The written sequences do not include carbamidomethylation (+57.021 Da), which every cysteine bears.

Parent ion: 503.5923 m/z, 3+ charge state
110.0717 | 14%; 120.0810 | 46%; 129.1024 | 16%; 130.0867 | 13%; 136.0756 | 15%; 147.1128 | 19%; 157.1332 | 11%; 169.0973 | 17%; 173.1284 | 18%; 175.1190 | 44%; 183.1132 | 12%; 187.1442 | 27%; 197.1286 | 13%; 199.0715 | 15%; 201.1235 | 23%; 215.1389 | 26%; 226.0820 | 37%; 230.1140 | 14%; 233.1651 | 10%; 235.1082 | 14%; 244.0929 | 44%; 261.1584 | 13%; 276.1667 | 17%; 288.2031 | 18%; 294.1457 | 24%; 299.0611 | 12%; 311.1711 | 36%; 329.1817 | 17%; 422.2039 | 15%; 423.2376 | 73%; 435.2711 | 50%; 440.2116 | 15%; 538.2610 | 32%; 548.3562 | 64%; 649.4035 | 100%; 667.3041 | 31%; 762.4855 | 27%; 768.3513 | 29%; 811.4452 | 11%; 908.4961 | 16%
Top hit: VTQLADITEDTRF (prob. 0.99)
Mods: none
Molecular formula: C65H105N17O24
Share of listed intensity explained: 30%
Backbone bonds with an ion: 6 of 12
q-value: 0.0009
Protein: Tetraspanin-1 (tsp-1, P34285)
Protein positions: 232-244
Taxon: Caenorhabditis elegans
Precursor neutral mass: 1507.755 Da
Order not fixed by the main ion series: V1-T2, L4-I7, T11-F13
Marked peaks: 120.0810 F immonium; 173.1284 a2; 183.1132 b2-H2O; 201.1235 b2; 311.1711 b3-H2O; 329.1817 b3; 423.2376 y3; 538.2610 y4; 667.3041 y5; 768.3513 y6

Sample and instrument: Species in the dataset: Caenorhabditis elegans and Homo sapiens. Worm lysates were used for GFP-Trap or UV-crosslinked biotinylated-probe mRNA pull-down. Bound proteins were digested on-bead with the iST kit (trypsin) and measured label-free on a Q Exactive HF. The peptides come from proteins digested with trypsin. Setup: Q Exactive HF, HCD.